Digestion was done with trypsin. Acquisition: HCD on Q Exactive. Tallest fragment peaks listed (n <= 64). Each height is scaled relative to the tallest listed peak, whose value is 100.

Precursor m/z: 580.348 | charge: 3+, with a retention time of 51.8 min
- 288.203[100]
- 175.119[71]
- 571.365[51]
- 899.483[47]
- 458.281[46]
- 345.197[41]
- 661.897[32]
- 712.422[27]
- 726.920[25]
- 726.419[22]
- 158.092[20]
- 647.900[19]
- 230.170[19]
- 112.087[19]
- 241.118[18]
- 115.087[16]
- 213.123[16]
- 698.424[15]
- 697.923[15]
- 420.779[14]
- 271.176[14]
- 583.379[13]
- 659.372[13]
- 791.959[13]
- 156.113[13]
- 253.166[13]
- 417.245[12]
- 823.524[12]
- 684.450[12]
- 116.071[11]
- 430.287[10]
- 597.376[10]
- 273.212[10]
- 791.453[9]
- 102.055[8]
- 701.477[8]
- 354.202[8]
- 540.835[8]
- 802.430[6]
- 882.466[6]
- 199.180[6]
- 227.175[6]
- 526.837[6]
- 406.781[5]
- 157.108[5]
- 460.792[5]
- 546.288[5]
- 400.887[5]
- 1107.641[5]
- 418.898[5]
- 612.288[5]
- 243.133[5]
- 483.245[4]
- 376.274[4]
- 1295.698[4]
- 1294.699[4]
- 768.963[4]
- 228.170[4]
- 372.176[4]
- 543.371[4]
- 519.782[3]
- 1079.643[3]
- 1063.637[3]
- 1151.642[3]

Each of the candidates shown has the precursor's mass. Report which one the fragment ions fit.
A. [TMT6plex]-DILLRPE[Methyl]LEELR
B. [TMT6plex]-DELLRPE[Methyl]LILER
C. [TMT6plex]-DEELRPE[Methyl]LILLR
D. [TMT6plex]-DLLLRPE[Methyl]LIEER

A, namely [TMT6plex]-DILLRPE[Methyl]LEELR.

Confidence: 0.90
Fragment matches:
175.12,y1
288.20,y2
417.25,y3
546.29,y4
659.37,y5
802.43,y6
899.48,y7
697.92,y11(2+)
345.20,b1
458.28,b2
571.37,b3
684.45,b4
420.78,b5(2+)
540.84,b7(2+)
597.38,b8(2+)
661.90,b9(2+)
726.42,b10(2+)
157.11,y1-H2O
158.09,y1-NH3
271.18,y2-NH3
519.78,y8-NH3(2+)
1151.64,y9-NH3
823.52,b5-NH3
460.79,b6-NH3(2+)
1063.64,b7-NH3
430.29,a2
543.37,a3
199.18,internal-IL-CO
213.12,internal-PE[Methyl]-CO
227.18,internal-IL
241.12,internal-PE[Methyl]
243.13,internal-LE
354.20,internal-PE[Methyl]L
372.18,internal-LEE
483.25,internal-PE[Methyl]LE
612.29,internal-PE[Methyl]LEE
102.06,imm(E)
112.09,imm(R-NH3)
230.17,whole tag
698.42,y11(2+)+i
726.92,b10(2+)+i